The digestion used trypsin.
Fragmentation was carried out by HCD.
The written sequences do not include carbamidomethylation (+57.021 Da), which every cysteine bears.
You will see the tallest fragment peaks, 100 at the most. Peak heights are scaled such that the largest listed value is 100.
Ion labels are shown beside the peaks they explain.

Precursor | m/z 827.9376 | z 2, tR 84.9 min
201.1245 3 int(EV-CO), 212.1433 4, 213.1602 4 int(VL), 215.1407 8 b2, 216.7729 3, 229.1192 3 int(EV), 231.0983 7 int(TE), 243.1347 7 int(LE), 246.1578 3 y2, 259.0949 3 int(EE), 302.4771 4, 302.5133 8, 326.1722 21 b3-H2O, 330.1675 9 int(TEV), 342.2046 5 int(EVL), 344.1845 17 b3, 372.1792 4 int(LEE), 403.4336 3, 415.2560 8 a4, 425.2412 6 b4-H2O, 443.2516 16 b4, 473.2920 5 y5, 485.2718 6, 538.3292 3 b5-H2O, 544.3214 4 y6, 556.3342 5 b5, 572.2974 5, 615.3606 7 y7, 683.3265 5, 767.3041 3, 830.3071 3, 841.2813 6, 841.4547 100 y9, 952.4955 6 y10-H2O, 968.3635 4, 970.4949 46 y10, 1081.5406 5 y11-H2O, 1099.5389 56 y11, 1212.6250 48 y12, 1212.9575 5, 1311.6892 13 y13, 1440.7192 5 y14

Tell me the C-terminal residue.
Arginine (R)

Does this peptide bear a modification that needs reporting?
Modifications to report: none.

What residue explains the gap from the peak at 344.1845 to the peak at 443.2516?
The gap amounts to 99.0671; the matching residue is valine (V) at residue mass 99.0684.

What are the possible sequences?
- LTEVLEEPEAAGGIAR, near certain